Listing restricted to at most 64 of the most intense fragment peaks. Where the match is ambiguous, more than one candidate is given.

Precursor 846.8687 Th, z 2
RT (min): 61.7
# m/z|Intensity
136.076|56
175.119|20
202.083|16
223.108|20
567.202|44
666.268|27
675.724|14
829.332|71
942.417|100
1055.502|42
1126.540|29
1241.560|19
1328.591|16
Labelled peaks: 175.119 -> y1 +R, 666.268 -> y6, 829.332 -> y7 +Y, 942.417 -> y8 +I, 1055.502 -> y9 +I, 1241.560 -> y11 +DA, 1328.591 -> y12 +S, 567.202 -> b5, 1126.540 -> b10, 223.108 -> a2, 202.083 -> internal-SN, 136.076 -> Imm-Y
Top candidate: YSNSDAIIYVGC(mmts)GER
Match probability: 0.99
Lower-ranked matches: none close
Molecular formula: C71H109N19O25S2
Monoisotopic mass: 1691.7283 Da
Matched intensity: 97%
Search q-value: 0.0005
Species: Caenorhabditis elegans
Residues whose order the peaks leave open: Y1-N3, G11-E14

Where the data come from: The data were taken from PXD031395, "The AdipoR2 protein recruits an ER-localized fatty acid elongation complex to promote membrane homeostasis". The study covers Caenorhabditis elegans and Homo sapiens. The sample: material: whole worms; genotype: HA::PAQR-2 (endogenous tag); extract: anti-HA immunoprecipitate; method: Q Exactive HF, HCD. enzyme=trypsin. The spectra were recorded with HCD fragmentation.